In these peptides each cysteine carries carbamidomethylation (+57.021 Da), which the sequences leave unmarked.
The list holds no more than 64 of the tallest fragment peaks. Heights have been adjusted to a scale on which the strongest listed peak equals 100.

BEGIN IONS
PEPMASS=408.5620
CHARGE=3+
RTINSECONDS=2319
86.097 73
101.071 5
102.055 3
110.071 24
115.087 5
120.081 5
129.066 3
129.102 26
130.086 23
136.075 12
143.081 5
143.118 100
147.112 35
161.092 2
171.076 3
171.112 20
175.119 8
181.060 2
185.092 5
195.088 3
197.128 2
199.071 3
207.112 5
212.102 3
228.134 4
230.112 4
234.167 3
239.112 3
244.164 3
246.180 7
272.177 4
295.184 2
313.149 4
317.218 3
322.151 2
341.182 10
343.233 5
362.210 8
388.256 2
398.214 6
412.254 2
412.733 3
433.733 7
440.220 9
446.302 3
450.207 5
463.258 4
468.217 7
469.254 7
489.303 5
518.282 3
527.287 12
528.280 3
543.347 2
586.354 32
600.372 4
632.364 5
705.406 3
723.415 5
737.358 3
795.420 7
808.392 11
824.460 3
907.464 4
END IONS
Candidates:
1. GLGATTHPTAAVK	very high, 99%
Modifications: none
Monoisotopic mass: 1222.6670 Da
Error: -2.3 ppm
Explained intensity: 74%
Cleavages seen: 11 of 12
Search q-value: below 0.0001
Protein's organism: Mus musculus
Ions assigned:
86.10 imm. L/I
101.07 int GA-28
110.07 imm. H
115.09 int AA-28
129.07 int GA
129.10 y1-18
130.09 y1-17
143.08 int AA
143.12 a2
147.11 y1
171.11 b2
212.10 int GAT-18
228.13 b3
230.11 int GAT
239.11 int TH
246.18 y2
317.22 y3
341.18 int PTAA
362.21 y7(2+)
388.26 y4
412.73 y8(2+)
463.26 y9(2+)
489.30 y5
518.28 y11-18(2+)
527.29 y11(2+)
586.35 y6
705.41 y7-18
723.42 y7
824.46 y8
907.46 b10

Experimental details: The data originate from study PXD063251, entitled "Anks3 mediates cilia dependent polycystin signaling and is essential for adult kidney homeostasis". Sample: Mus musculus. Anti-Anks3 immunoprecipitation with Protein G magnetic beads; SDS-PAGE, 75 kDa band excised, in-gel reduction, alkylation and trypsin digestion; nanoACQUITY C18 nanoLC, Orbitrap HCD MS/MS, label-free quantitation, triplicate injections. Conditions of this sample: strain: Pkd1 flox/flox; Pax8rtTA; TetOCre; material: primary kidney cell culture; extract: anti-Anks3 immunoprecipitate, 75 kDa gel band. Digestion of the proteins employed trypsin. What were the spectra measured on? Q Exactive Plus.